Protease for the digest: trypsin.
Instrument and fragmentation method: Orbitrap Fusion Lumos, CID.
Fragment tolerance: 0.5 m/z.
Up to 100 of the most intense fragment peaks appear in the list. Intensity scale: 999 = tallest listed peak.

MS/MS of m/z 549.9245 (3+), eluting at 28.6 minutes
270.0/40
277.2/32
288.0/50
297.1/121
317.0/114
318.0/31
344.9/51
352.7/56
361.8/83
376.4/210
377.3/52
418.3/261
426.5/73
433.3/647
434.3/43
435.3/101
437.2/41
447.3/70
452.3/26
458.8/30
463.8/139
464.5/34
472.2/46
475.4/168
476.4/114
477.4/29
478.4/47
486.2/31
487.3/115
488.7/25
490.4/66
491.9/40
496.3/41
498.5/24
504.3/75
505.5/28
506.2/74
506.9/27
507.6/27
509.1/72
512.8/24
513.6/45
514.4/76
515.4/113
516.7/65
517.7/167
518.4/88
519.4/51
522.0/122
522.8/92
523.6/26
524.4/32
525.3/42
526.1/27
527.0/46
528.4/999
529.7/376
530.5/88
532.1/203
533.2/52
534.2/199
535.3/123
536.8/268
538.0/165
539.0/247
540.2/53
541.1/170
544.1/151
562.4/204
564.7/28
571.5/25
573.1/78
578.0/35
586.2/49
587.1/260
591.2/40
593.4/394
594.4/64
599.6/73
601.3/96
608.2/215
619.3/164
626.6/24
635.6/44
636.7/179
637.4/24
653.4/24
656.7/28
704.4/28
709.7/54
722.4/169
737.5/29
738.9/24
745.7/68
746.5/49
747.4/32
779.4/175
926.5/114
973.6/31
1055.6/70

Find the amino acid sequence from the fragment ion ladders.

Since the precursor at m/z 549.9245 has charge 3+, its neutral mass is 1646.752 Da.

y series, read from the C-terminus, starting from water plus a proton (19.018):
y1 376.4: +357.4 = K(+229.16)
y2 433.3: +56.9 = G
y3 593.4: +160.1 = C(+57.02)
y4 722.4: +129.0 = E
MH+ exceeds the last y ion by 925.4, corresponding to a gap, not read here

We read the b series from the N-terminus, starting from a proton (1.007):
b2 490.4: +489.4 = possibly E + M, or F + L/I, or L/I + M(+15.99), or P + Y, after taking off the terminal +229.16
b3 619.3: +128.9 = E
b4 779.4: +160.1 = C(+57.02)
b5 926.5: +147.1 = maybe F, or M(+15.99)
b6 1055.6: +129.1 = E
MH+ less water exceeds the last b ion by 574.1, corresponding to a gap, not read here

These steps get as far as <gap 489.4>EC[+57.0215]<gap 147.1>EC[+57.0215]GK[+229.1629], leaving the gaps open.

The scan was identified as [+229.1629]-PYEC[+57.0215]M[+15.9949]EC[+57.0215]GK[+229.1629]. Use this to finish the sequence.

489.4 Da is [+229.1629]-PY, whose residues add up to 489.279.
147.1 Da is M[+15.9949], whose residues add up to 147.035.
Whole peptide: calculated 1646.751 Da, measured 1646.752.

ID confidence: 99%
Assignments: 361.8 (y4²⁺) | 376.4 (y1) | 377.3 (y1 isotope) | 433.3 (y2) | 434.3 (y2 isotope) | 435.3 (y5²⁺) | 463.8 (b5²⁺) | 490.4 (b2) | 515.4 (y6²⁺) | 528.4 (b6²⁺) | 544.1 (p-H2O³⁺) | 593.4 (y3) | 594.4 (y3 isotope) | 601.3 (b3-H2O) | 608.2 (b7²⁺) | 619.3 (b3) | 636.7 (b8²⁺) | 722.4 (y4) | 779.4 (b4) | 926.5 (b5) | 1055.6 (b6)